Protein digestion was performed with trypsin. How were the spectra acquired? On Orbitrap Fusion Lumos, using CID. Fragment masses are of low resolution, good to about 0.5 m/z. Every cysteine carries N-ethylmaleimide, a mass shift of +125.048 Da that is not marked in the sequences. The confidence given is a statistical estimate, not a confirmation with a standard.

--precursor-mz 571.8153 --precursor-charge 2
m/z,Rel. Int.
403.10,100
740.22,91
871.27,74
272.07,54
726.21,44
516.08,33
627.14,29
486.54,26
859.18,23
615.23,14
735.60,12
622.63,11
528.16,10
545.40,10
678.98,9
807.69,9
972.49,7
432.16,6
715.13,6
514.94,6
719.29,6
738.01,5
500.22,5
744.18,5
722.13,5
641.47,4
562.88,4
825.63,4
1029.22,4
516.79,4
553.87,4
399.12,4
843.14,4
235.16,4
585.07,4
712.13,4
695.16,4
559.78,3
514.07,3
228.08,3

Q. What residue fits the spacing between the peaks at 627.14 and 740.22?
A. Spacing 113.08 -> leucine or isoleucine (L/I), residue mass 113.08.

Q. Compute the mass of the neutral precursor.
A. Take the m/z, subtract 1.00728, multiply what remains by 2, and you get 1141.616 Da.

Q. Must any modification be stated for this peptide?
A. Modifications to report: none.

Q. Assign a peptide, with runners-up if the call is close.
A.
- GLIDEVIMPR, probability 99%

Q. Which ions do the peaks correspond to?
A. 272.07 [y2] | 399.12 [b4] | 403.10 [y3] | 486.54 [y8(2+)] | 516.08 [y4] | 528.16 [b5] | 615.23 [y5] | 627.14 [b6] | 722.13 [b7-H2O] | 740.22 [b7] | 744.18 [y6] | 859.18 [y7] | 871.27 [b8] | 972.49 [y8]

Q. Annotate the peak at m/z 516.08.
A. m/z 516.08 is due to y4, that is, the last 4 residues (IMPR), charge 1+.

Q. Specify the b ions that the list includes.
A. b4, b5, b6, b7 and b8.